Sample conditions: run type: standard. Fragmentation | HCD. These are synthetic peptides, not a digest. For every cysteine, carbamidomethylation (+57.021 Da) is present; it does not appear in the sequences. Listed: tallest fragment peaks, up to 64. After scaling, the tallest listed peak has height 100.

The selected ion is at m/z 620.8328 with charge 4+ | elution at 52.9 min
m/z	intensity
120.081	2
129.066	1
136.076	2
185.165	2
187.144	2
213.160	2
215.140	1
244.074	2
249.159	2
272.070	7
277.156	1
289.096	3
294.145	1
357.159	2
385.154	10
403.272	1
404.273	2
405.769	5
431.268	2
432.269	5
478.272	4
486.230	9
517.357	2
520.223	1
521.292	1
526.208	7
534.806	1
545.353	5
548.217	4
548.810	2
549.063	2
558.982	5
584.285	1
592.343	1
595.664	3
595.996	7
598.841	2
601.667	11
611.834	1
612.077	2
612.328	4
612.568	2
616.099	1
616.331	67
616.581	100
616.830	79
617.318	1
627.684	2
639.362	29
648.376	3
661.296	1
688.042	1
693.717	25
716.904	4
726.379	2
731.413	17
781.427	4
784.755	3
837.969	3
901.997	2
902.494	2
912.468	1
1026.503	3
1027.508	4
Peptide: QCLYLQLEHVEQELRLVGPR (99%)
Modifications: only the fixed ones; Error: +0.6 ppm; Bond coverage: 11 of 19; Stretches of unproven order: E11-E13, L14-R20
Labelled peaks:
m/z 616.581: prec-NH3++++
m/z 616.830: prec-NH3++++ M+1
m/z 616.331: prec-H2O++++
m/z 639.362: y16+++
m/z 693.717: y17+++
m/z 731.413: y18+++
m/z 601.667: y15+++
m/z 385.154: b3-NH3+
m/z 272.070: b2-NH3+
m/z 558.982: y14+++
m/z 405.769: y7++
m/z 716.904: y12++
m/z 548.217: b4-NH3+
m/z 478.272: y12+++
m/z 781.427: y13++
m/z 837.969: y14++
m/z 289.096: b2+
m/z 648.376: y11++
m/z 784.755: y19+++
m/z 598.841: y10++
m/z 185.165: LV-CO internal
m/z 902.494: y15++ M+1
m/z 548.810: y18++++
m/z 136.076: imm(Y)
m/z 213.160: LV internal
m/z 549.063: y18++++ M+1
m/z 249.159: LY-CO internal
m/z 901.997: y15++
m/z 584.285: b9-H2O++
m/z 661.296: b5-NH3+
m/z 277.156: LY internal
m/z 521.292: y13+++